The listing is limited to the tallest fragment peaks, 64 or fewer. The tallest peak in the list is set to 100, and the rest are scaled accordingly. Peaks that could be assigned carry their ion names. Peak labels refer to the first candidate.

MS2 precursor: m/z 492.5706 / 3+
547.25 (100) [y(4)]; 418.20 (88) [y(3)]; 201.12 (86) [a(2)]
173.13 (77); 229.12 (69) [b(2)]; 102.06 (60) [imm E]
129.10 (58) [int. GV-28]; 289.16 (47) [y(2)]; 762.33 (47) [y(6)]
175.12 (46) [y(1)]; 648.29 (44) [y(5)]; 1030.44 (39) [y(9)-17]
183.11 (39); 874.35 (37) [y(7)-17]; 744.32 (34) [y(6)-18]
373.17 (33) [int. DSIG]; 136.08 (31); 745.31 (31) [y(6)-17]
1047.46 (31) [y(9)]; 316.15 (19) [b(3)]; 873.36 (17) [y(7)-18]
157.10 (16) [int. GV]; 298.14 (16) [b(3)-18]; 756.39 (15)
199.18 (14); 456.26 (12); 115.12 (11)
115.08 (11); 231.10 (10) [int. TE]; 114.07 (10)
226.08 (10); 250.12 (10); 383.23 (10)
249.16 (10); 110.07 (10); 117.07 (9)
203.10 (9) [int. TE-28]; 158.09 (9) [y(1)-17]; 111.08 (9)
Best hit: LDSIGVENTEENR - 99%
Modified residues: none
Elemental formula: C59H98N18O26
Monoisotopic mass: 1474.6900 Da
Precursor mass error: +0.0 ppm
Bond coverage: 9 of 12
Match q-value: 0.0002
Organism: Chlamydomonas reinhardtii
Observed mass: 1474.690 Da

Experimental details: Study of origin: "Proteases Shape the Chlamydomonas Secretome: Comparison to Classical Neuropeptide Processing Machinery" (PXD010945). organism=Chlamydomonas reinhardtii. Sample details: material: soluble secretome of mating gametes; extract: SDS-PAGE gel slice, tryptic digest. The protein sample was treated with trypsin for digestion. Run on Orbitrap Fusion.